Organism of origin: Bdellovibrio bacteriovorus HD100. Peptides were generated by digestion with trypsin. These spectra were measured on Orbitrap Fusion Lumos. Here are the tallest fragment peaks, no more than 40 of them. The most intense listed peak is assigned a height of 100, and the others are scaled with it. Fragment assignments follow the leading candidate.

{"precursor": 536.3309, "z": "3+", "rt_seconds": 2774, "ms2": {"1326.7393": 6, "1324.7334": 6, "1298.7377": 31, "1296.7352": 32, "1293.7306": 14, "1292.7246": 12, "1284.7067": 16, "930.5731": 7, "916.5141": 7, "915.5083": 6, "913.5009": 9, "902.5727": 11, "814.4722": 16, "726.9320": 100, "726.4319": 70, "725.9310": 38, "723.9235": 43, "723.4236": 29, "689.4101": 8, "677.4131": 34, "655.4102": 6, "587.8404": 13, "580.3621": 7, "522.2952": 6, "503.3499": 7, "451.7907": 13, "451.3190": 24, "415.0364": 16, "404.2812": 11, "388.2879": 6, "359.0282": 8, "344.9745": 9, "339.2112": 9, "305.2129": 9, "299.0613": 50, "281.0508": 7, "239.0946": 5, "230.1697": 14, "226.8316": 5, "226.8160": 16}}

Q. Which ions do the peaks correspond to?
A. y(1) (451.3190), y(2) (580.3621), y(3) (677.4131), y(3)++ (339.2112), b(1) (404.2812), b(2) (503.3499), b(6) (930.5731), b(5)-NH3 (814.4722), a(6) (902.5727), cleaved tag (305.2129)

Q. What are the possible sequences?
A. (tmtpro)-VVRDGVPEK(tmtpro) 99%

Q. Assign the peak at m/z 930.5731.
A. The peak at m/z 930.5731 belongs to b(6), i.e. the first 6 residues (VVRDGV), charge 1+.

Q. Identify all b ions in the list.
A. b1, b2 and b6.